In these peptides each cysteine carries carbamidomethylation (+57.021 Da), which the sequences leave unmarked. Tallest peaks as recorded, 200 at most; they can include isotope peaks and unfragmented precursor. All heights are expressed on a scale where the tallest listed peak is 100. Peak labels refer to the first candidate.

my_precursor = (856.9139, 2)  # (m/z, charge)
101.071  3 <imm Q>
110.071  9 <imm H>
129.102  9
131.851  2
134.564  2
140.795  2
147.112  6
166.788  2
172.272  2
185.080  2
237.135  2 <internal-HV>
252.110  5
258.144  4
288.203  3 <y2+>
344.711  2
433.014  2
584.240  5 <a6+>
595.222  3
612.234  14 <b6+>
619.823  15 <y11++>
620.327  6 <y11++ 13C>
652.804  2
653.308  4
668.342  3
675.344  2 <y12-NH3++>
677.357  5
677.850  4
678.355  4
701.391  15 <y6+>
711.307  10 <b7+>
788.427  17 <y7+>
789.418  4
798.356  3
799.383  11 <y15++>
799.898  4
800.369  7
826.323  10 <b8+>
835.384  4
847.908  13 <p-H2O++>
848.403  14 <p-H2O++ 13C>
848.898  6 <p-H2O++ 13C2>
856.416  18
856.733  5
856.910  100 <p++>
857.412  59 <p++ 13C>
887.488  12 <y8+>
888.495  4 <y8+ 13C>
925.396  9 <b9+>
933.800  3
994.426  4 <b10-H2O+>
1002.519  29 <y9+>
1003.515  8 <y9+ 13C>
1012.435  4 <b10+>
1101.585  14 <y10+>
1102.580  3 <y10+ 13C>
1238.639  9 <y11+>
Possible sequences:
1) DSSGQHVDVSPTSQRL (confidence 0.90)
Mass error: +0.4 ppm
Backbone bonds with an ion: 8 of 15
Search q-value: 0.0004
Protein's organism: Homo sapiens
Observed mass: 1711.813 Da
Residues whose order the peaks leave open: S2-Q5, P11-Q14, R15-L16

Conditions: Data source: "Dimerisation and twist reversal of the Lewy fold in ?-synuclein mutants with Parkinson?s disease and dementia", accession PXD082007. Origin (species): Homo sapiens. Experimental condition: material: brain; extract: sarkosyl-insoluble fraction; method: label-free LC-MS/MS, Q Exactive Plus. Proteolysis: trypsin. For these spectra the fragmentation method was HCD.